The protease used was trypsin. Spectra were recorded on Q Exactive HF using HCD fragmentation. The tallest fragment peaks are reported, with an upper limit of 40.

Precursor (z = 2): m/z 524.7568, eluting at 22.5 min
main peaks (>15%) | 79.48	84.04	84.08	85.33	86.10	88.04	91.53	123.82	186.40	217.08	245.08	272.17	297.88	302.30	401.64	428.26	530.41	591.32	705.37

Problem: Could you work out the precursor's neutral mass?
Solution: 1047.499 Da. Working: subtract the proton mass 1.00728 from the m/z, then multiply by 2.

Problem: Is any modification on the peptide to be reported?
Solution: No.

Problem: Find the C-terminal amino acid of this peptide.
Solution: Residue: arginine (R).

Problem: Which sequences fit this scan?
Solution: DEVNYGVPR
Posterior probability: 99%
Next best: -

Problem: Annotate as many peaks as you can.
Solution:
* 84.04 = immonium E-H2O
* 88.04 = a1
* 217.08 = a2
* 245.08 = b2
* 272.17 = y2
* 428.26 = y4
* 591.32 = y5
* 705.37 = y6

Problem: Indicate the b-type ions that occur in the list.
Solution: b2.

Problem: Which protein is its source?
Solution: Guanine nucleotide-binding protein subunit beta-like protein (G6F64_002874, A0A9P6XFF2, Rhizopus oryzae), residues 224 to 232; it is shared, with other genes numbering 4.

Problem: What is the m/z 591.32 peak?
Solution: Ion: y5. m/z: 591.32. Corresponds to the last 5 residues (YGVPR), charge 1+.

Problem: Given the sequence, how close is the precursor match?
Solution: The error is +0.5 ppm, given a calculated m/z of 524.7565.